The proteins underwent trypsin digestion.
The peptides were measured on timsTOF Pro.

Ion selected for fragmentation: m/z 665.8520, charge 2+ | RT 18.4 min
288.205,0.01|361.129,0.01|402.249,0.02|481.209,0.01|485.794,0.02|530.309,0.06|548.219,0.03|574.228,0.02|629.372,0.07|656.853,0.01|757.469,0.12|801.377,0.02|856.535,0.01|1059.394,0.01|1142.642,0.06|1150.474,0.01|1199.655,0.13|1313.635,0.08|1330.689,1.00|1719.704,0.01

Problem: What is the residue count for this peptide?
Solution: Length: 12 residues.

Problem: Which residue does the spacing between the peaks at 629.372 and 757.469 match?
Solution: Observed 128.097, residue mass 128.095, matched to lysine (K).

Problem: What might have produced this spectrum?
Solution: {"MGGDNVKVQNLR": 0.99}

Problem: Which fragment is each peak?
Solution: 288.205 [y2] | 402.249 [y3] | 530.309 [y4] | 629.372 [y5] | 757.469 [y6] | 856.535 [y7] | 485.794 [y8²⁺] | 1142.642 [y10] | 1199.655 [y11] | 574.228 [b6] | 801.377 [b8] | 656.853 [precursor-H2O²⁺] | 1330.689 [precursor]

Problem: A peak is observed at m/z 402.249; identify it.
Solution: m/z 402.249 is labelled y3, which refers to the last 3 residues (NLR), charge 1+.